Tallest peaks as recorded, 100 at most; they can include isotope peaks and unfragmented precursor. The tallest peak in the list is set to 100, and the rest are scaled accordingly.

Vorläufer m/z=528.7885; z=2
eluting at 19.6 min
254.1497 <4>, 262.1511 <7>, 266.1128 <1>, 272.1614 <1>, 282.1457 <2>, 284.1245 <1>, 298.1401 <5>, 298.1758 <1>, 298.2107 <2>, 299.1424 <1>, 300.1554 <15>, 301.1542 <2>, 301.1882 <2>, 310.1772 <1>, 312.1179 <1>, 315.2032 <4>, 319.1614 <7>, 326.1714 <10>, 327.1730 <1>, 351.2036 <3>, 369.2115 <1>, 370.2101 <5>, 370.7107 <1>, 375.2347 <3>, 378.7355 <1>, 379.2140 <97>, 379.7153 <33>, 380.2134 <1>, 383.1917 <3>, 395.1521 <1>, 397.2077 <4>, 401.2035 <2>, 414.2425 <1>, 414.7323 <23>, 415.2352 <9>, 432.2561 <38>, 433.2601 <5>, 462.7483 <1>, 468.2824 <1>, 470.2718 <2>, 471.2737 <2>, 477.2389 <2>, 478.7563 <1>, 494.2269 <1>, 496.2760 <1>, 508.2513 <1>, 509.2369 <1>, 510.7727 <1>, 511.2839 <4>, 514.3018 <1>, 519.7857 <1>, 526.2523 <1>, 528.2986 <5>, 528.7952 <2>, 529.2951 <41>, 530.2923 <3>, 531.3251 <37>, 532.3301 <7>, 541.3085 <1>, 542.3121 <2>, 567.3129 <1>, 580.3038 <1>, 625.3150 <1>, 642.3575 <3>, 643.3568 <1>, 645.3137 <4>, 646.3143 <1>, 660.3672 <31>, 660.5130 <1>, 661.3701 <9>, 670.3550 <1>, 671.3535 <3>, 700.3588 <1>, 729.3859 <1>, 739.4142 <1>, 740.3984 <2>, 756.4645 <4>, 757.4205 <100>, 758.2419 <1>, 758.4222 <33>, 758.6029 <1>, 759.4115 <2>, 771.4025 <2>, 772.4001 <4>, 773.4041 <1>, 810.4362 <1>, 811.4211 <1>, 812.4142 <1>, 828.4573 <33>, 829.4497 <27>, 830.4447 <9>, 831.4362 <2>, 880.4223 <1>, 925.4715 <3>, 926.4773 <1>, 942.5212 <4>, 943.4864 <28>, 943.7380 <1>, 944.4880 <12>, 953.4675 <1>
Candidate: LDAPEVGISR
Match probability: 99%
Precursor mass error: +1.3 ppm
Matched intensity: 76%
Cleavages seen: 8 of 9
Source protein: Pyruvate carboxylase (pyc, Q1D5L2)
Matched peaks: y7+ = 757.4205; y7++ = 379.2140; y4+ = 432.2561; y5+ = 531.3251; y7++ isotope = 379.7153; y7+ isotope = 758.4222; y8+ = 828.4573; y6+ = 660.3672; y9+ = 943.4864; y8++ = 414.7323; b3+ = 300.1554; y9+ isotope = 944.4880; int. PEV = 326.1714; y8++ isotope = 415.2352; y6+ isotope = 661.3701; y2+ = 262.1511; y5+ isotope = 532.3301; y7-H2O++ = 370.2101; y4+ isotope = 433.2601; int. APE = 298.1401; b4+ = 397.2077; int. PEVG = 383.1917; y6-H2O+ = 642.3575; y9-H2O+ = 925.4715; y3+ = 375.2347; b3-H2O+ = 282.1457; y7-NH3+ = 740.3984; b5+ = 526.2523; y7++ 2nd isotope = 380.2134; y9-H2O+ isotope = 926.4773; a3+ = 272.1614; int. PEV isotope = 327.1730; y7-H2O+ = 739.4142; a4+ = 369.2115; prec-H2O++ = 519.7857; int. PEVGI = 496.2760; b6+ = 625.3150; y6-H2O+ isotope = 643.3568; y4-H2O+ = 414.2425; int. APE isotope = 299.1424; int. DAP = 284.1245; y5-NH3+ = 514.3018; y7-H2O++ isotope = 370.7107
Further peaks fit a co-eluting peptide: LGLTEAPTPR/2 at m/z 527.80, with y4+ = 470.2718; y5+ = 541.3085; y6+ = 670.3550; y7+ = 771.4025

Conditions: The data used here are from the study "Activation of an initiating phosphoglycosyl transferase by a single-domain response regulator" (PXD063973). The sample under study is from Myxococcus xanthus DK 1622. Recorded for this sample: strain: DK1622 background; material: cells. Proteolysis was carried out with trypsin. Acquisition: HCD on Orbitrap Exploris 480.